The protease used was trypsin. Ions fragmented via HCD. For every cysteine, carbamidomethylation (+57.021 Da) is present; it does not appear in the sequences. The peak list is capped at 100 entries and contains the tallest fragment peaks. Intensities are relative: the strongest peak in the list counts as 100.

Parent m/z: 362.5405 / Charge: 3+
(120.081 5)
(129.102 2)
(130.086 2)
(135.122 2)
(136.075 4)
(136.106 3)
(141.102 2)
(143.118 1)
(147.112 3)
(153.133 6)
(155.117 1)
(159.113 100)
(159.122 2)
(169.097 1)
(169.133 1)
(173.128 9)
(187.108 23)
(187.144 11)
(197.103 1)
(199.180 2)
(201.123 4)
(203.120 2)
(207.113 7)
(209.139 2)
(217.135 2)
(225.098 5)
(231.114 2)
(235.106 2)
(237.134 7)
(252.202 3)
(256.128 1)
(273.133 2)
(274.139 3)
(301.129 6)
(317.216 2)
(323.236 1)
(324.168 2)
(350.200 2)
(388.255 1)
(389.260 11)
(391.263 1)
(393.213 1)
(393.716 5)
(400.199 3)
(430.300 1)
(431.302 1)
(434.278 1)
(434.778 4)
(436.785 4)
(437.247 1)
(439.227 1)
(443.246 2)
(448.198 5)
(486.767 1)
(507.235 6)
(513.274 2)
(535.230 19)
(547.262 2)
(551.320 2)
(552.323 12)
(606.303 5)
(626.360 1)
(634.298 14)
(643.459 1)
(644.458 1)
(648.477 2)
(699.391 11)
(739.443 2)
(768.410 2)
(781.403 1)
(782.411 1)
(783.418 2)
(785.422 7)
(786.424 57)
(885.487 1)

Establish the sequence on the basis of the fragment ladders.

Neutral mass 1084.600 Da (precursor m/z 362.5405, 3+).

y-ion ladder, read starting at the C-terminus, from H2O plus a proton (19.018):
y1 153.133: +134.115 = K(+6.02)
y2 252.202: +99.069 = V
y3 389.260: +137.058 = H
y4 552.323: +163.063 = Y
y5 699.391: +147.068 = F
y6 786.424: +87.033 = S
y7 885.487: +99.063 = V
The last y ion falls 200.12 short of MH+, which corresponds to possibly L/I + S, or T + V

Partial sequence: [gap 200.12]VSFYHVK(+6).

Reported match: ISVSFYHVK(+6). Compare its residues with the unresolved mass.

IS weighs 200.116, for the gap of 200.12.
Peptide mass: 1084.601 Da (calculated).

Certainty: near certain, 99%
Labelled peaks: 120.08 = imm. F, 135.12 = y1-H2O, 136.08 = imm. Y, 136.11 = y1-NH3, 153.13 = y1, 173.13 = a2, 201.12 = b2, 252.20 = y2, 256.13 = int(SVS-H2O), 274.14 = int(SVS), 350.20 = y5++, 389.26 = y3, 393.72 = y6++, 400.20 = int(YHV), 443.25 = y7++, 448.20 = int(FYH), 486.77 = y8++, 535.23 = int(SFYH), 547.26 = int(FYHV), 552.32 = y4, 699.39 = y5, 768.41 = y6-H2O, 786.42 = y6, 885.49 = y7